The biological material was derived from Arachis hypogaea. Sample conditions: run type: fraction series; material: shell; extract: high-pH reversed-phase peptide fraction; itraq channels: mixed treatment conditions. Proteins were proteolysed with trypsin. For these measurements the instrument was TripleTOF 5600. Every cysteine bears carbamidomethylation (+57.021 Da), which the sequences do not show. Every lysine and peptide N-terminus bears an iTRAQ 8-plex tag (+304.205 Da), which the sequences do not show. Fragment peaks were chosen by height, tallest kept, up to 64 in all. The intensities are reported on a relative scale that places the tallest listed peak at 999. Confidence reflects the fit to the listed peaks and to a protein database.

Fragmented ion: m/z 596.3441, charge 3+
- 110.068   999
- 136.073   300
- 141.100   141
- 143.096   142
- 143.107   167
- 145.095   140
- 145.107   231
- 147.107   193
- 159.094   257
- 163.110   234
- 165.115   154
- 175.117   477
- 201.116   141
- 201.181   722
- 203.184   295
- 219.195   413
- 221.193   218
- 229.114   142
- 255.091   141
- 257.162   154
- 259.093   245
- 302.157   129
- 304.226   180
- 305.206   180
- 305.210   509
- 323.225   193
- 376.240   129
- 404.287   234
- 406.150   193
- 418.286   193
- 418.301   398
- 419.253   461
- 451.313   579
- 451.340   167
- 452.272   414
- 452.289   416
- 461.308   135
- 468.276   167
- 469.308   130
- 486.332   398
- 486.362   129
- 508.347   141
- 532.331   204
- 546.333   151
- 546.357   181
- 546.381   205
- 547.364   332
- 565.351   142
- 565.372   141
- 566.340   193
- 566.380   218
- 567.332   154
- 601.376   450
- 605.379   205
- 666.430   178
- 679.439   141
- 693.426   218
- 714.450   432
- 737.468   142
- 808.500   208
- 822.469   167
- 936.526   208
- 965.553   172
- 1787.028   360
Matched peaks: 175.117 (y1 +R), 486.332 (y4 +LVV), 601.376 (y5 +D), 714.450 (y6 +L), 965.553 (y8 +NH), 452.289 (b1 +F), 565.372 (b2 +L), 693.426 (b3 +Q), 822.469 (b4 +E), 936.526 (b5 +N), 257.162 (y2-NH3), 469.308 (y4-NH3), 547.364 (b2-H2O), 1787.028 (prec)
Leading candidate: FLQENHLDLVVR (firm, 99%)
Modified residues: only the fixed ones; Elemental formula: C74[13C]7H131N22[15N]O22; Monoisotopic mass: 1786.0044 Da; Share of listed intensity explained: 25%; Cleavages seen: 9 of 11; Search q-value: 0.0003; Neutral mass: 1786.010 Da